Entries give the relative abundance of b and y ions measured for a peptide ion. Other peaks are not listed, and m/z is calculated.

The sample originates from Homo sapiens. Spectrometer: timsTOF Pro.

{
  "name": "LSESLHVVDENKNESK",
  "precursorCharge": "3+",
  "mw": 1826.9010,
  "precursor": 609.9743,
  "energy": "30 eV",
  "peaks": [[234.145,58,"y2"],[360.188,15,"y6(2+)"],[363.187,61,"y3"],[383.708,55,"b7(2+)"],[417.198,30,"b4"],[424.709,55,"y7(2+)"],[477.230,57,"y4"],[490.756,37,"b9(2+)"],[530.282,15,"b5"],[531.757,35,"y9(2+)"],[555.277,33,"b10(2+)"],[581.291,56,"y10(2+)"],[605.325,64,"y5"],[649.820,88,"y11(2+)"],[667.341,15,"b6"],[676.346,32,"b12(2+)"],[706.362,40,"y12(2+)"],[719.368,15,"y6"],[733.368,30,"b13(2+)"],[749.878,99,"y13(2+)"],[766.409,32,"b7"],[797.889,44,"b14(2+)"],[814.400,75,"y14(2+)"],[848.411,7,"y7"],[857.916,100,"y15(2+)"],[865.478,17,"b8"],[963.438,36,"y8"],[980.505,19,"b9"],[1062.506,42,"y9"],[1161.575,26,"y10"],[1298.634,37,"y11"],[1498.750,15,"y13"]]
}

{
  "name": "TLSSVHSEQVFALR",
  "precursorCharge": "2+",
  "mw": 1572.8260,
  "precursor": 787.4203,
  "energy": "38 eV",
  "peaks": [[359.240,100,"y3"],[506.309,66,"y4"],[605.377,30,"y5"],[625.330,30,"b6"],[733.436,38,"y6"],[841.405,69,"b8"],[862.478,44,"y7"],[949.510,63,"y8"],[1068.532,64,"b10"],[1086.569,42,"y9"]]
}

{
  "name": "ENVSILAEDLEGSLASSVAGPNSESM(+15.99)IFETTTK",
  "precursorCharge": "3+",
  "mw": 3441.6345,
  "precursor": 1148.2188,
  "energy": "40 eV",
  "peaks": [[248.160,45,"y2"],[343.161,28,"b3"],[349.208,23,"y3"],[450.256,39,"y4"],[493.747,25,"y8(2+)"],[543.277,40,"b5"],[579.298,91,"y5"],[645.300,29,"y11(2+)"],[656.361,52,"b6"],[726.367,25,"y6"],[727.398,57,"b7"],[750.848,61,"y13(2+)"],[779.359,100,"y14(2+)"],[814.877,50,"y15(2+)"],[839.451,10,"y7"],[856.441,26,"b8"],[864.411,22,"y16(2+)"],[907.927,25,"y17(2+)"],[951.443,22,"y18(2+)"],[971.468,15,"b9"],[986.486,12,"y8"],[986.962,41,"y19(2+)"],[1043.504,29,"y20(2+)"],[1073.518,12,"y9"],[1084.552,39,"b10"],[1087.020,27,"y21(2+)"],[1115.531,14,"y22(2+)"],[1180.052,12,"y23(2+)"],[1202.561,16,"y10"],[1213.595,17,"b11"],[1236.594,6,"y24(2+)"],[1270.616,6,"b12"],[1294.108,25,"y25(2+)"],[1358.629,10,"y26(2+)"],[1394.147,26,"y27(2+)"],[1403.636,23,"y12"],[1450.689,29,"y28(2+)"],[1500.689,22,"y13"],[1541.769,11,"b15"],[1557.710,11,"y14"],[1628.747,22,"y15"],[1628.801,39,"b16"]]
}

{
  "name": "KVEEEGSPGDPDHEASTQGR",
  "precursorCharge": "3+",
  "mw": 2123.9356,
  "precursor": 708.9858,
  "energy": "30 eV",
  "peaks": [[228.171,19,"b2"],[357.213,22,"b3"],[443.212,34,"y8(2+)"],[457.217,16,"b9(2+)"],[461.247,12,"y4"],[486.256,26,"b4"],[500.726,22,"y9(2+)"],[514.730,24,"b10(2+)"],[548.279,29,"y5"],[549.252,100,"y10(2+)"],[615.298,17,"b5"],[619.316,23,"y6"],[635.276,9,"y12(2+)"],[672.320,13,"b6"],[683.803,31,"y13(2+)"],[689.299,34,"b13(2+)"],[727.319,16,"y14(2+)"],[748.358,23,"y7"],[753.821,23,"b14(2+)"],[755.829,27,"y15(2+)"],[759.352,11,"b7"],[789.339,14,"b15(2+)"],[820.351,9,"y16(2+)"],[832.855,21,"b16(2+)"],[884.872,19,"y17(2+)"],[885.417,16,"y8"],[913.426,9,"b9"],[949.393,34,"y18(2+)"],[998.928,20,"y19(2+)"],[1000.444,20,"y9"],[1028.453,27,"b10"],[1097.497,20,"y10"],[1240.533,8,"b12"],[1269.545,25,"y12"],[1366.598,5,"y13"]]
}

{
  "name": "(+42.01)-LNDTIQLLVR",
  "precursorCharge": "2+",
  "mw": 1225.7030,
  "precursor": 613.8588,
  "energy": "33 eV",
  "peaks": [[270.145,52,"b2"],[274.187,49,"y2"],[385.172,41,"b3"],[387.271,27,"y3"],[486.219,27,"b4"],[500.355,37,"y4"],[599.304,25,"b5"],[628.414,100,"y5"],[727.362,24,"b6"],[741.498,52,"y6"],[840.446,15,"b7"],[842.546,57,"y7"],[957.573,51,"y8"],[1071.616,26,"y9"]]
}

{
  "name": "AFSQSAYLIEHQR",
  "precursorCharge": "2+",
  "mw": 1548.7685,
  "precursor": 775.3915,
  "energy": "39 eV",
  "peaks": [[219.113,30,"b2"],[303.178,44,"y2"],[306.145,33,"b3"],[440.236,40,"y3"],[521.235,52,"b5"],[569.279,81,"y4"],[592.273,16,"b6"],[682.363,100,"y5"],[755.336,18,"b7"],[795.447,30,"y6"],[868.420,13,"b8"],[958.510,62,"y7"],[1029.548,67,"y8"],[1110.547,28,"b10"],[1116.580,24,"y9"],[1244.638,16,"y10"],[1331.670,25,"y11"]]
}

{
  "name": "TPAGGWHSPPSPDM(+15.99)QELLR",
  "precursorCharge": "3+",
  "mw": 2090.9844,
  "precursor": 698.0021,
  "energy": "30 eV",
  "peaks": [[509.255,100,"y8(2+)"],[644.291,13,"b13(2+)"],[649.824,35,"y11(2+)"],[658.388,39,"y5"],[693.340,38,"y12(2+)"],[794.358,16,"b8"],[805.424,39,"y6"],[883.420,30,"y15(2+)"],[947.449,33,"y17(2+)"],[988.464,33,"b10"],[1017.503,27,"y8"],[1075.496,6,"b11"],[1201.588,12,"y10"]]
}

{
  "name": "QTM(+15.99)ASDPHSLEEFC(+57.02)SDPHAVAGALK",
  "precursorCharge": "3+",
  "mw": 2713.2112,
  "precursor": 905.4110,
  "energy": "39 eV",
  "peaks": [[230.114,30,"b2"],[260.197,45,"y2"],[377.149,28,"b3"],[383.732,54,"y8(2+)"],[432.259,100,"y9(2+)"],[448.186,51,"b4"],[459.293,39,"y5"],[489.772,96,"y10(2+)"],[533.288,32,"y11(2+)"],[535.218,39,"b5"],[558.361,80,"y6"],[607.261,31,"b11(2+)"],[613.303,37,"y12(2+)"],[629.398,65,"y7"],[650.245,52,"b6"],[671.783,72,"b12(2+)"],[686.838,71,"y13(2+)"],[766.457,15,"y8"],[825.332,18,"b14(2+)"],[863.510,28,"y9"],[884.357,8,"b8"],[915.938,44,"y17(2+)"],[926.362,40,"b16(2+)"],[971.389,23,"b9"],[974.888,70,"b17(2+)"],[978.537,24,"y10"],[984.468,44,"y18(2+)"],[1032.994,51,"y19(2+)"],[1065.569,14,"y11"],[1078.936,41,"b19(2+)"],[1084.473,25,"b10"],[1090.507,18,"y20(2+)"],[1128.470,16,"b20(2+)"],[1134.024,34,"y21(2+)"],[1169.542,42,"y22(2+)"],[1192.500,20,"b22(2+)"],[1225.599,23,"y12"],[1243.060,65,"y23(2+)"],[1342.558,8,"b12"]]
}

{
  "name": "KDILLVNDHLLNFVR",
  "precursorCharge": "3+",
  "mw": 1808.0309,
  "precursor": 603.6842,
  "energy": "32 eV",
  "peaks": [[244.129,36,"b2"],[357.213,14,"b3"],[421.256,23,"y3"],[449.767,16,"y7(2+)"],[456.263,22,"b8(2+)"],[470.297,21,"b4"],[507.280,8,"y8(2+)"],[524.793,20,"b9(2+)"],[535.299,46,"y4"],[564.301,38,"y9(2+)"],[581.335,19,"b10(2+)"],[583.381,33,"b5"],[613.836,51,"y10(2+)"],[637.877,15,"b11(2+)"],[648.383,100,"y5"],[670.378,43,"y11(2+)"],[682.450,19,"b6"],[694.898,10,"b12(2+)"],[726.920,42,"y12(2+)"],[761.467,69,"y6"],[768.433,13,"b13(2+)"],[783.462,16,"y13(2+)"],[796.493,21,"b7"],[840.975,13,"y14(2+)"],[898.526,37,"y7"],[911.520,14,"b8"],[1013.553,16,"y8"],[1048.579,8,"b9"],[1127.596,34,"y9"],[1226.664,14,"y10"],[1339.748,8,"y11"]]
}

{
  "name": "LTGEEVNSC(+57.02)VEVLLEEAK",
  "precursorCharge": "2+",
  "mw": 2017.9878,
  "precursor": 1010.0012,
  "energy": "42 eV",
  "peaks": [[218.150,71,"y2"],[347.193,99,"y3"],[401.203,57,"b4"],[476.235,71,"y4"],[530.246,45,"b5"],[589.319,100,"y5"],[629.314,69,"b6"],[702.403,80,"y6"],[743.357,83,"b7"],[801.472,53,"y7"],[830.389,27,"b8"],[930.514,71,"y8"],[990.420,27,"b9"],[1029.583,76,"y9"],[1089.488,39,"b10"],[1189.613,13,"y10"],[1276.645,29,"y11"],[1317.599,91,"b12"],[1390.688,63,"y12"],[1489.757,87,"y13"],[1618.799,93,"y14"]]
}

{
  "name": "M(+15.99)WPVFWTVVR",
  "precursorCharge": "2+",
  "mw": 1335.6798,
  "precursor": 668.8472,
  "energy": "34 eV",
  "peaks": [[274.187,80,"y2"],[334.122,67,"b2"],[373.256,45,"y3"],[431.175,6,"b3"],[474.303,68,"y4"],[530.243,37,"b4"],[660.383,35,"y5"],[677.312,59,"b5"],[807.451,99,"y6"],[863.391,39,"b6"],[906.520,45,"y7"],[964.439,18,"b7"],[1003.572,100,"y8"],[1189.652,18,"y9"]]
}